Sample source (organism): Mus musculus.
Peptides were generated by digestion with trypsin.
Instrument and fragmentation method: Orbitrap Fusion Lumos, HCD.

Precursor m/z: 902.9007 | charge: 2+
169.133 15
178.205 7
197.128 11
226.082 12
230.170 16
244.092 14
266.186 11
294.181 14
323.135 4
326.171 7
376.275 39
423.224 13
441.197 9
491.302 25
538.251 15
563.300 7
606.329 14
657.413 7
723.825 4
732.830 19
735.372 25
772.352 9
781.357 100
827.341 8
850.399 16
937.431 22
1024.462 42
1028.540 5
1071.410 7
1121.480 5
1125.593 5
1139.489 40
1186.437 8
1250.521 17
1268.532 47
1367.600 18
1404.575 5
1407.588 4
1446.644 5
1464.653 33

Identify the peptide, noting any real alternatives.
ENPPVEDSSDEDDK(tmt)
ID confidence: firm, 99%

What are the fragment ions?
376.275 (y1+), 491.302 (y2+), 606.329 (y3+), 735.372 (y4+), 850.399 (y5+), 937.431 (y6+), 1024.462 (y7+), 1139.489 (y8+), 1268.532 (y9+), 1367.600 (y10+), 1464.653 (y11+), 732.830 (y11++), 781.357 (y12++), 244.092 (b2+), 1121.480 (y8-H2O+), 1250.521 (y9-H2O+), 1446.644 (y11-H2O+), 723.825 (y11-H2O++), 772.352 (y12-H2O++), 226.082 (b2-H2O+), 323.135 (b3-H2O+), 169.133 (internal PV-CO), 197.128 (internal PV), 294.181 (internal PPV), 326.171 (internal PVE), 423.224 (internal PPVE), 441.197 (internal PVED), 538.251 (internal PPVED), 230.170 (cleaved tag)

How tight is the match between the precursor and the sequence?
By calculation the m/z is 902.8997, which means an error of +1.1 ppm.